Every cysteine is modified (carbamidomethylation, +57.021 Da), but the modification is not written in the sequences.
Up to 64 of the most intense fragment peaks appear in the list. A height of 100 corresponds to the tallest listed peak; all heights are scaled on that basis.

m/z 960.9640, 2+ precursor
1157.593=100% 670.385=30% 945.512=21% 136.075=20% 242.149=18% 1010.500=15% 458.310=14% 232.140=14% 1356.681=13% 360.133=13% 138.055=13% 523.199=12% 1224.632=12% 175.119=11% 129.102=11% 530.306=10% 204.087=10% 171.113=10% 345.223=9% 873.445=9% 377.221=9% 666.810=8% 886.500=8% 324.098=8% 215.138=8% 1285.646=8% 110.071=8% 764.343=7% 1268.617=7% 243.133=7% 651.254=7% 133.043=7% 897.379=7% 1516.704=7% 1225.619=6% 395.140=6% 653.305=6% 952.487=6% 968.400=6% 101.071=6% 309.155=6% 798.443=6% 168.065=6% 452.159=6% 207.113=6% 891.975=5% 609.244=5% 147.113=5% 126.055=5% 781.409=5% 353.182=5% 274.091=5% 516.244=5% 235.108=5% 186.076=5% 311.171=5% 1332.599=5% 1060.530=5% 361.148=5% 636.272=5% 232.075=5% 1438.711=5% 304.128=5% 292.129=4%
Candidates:
1. IGAYCAQPDFQPDIIGR (very high, 99%)
Intensity explained: 62% | Cleavages seen: 14 of 16 | From protein: Dynein axonemal heavy chain 2 (DNAH2, Q9P225) | Residues: 3172-3188 | Organism: Homo sapiens | Measured neutral mass: 1919.913 Da | Stretches of unproven order: I1-G2, P12-D13
Peak labels: [(175.119, "y1"), (232.140, "y2"), (345.223, "y3"), (458.310, "y4"), (670.385, "y6"), (798.443, "y7"), (945.512, "y8"), (1060.530, "y9"), (1157.593, "y10"), (1285.646, "y11"), (1356.681, "y12"), (1516.704, "y13"), (171.113, "b2"), (242.149, "b3"), (636.272, "b6"), (764.343, "b7"), (781.409, "y7-NH3"), (1268.617, "y11-NH3"), (207.113, "AY-CO internal"), (232.075, "CA internal"), (235.108, "AY internal"), (292.129, "GAY internal"), (324.098, "YC internal"), (360.133, "CAQ internal"), (395.140, "AYC internal"), (452.159, "GAYC internal"), (523.199, "YCAQ internal"), (101.071, "imm(Q)"), (133.043, "imm(C(cam))"), (136.075, "imm(Y)")]

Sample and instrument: The sample derives from Homo sapiens. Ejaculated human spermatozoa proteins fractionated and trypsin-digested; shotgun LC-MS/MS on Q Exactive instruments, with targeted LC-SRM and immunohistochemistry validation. Experimental condition: material: ejaculated spermatozoa. Protein cleavage by trypsin. Fragment ions were generated by HCD.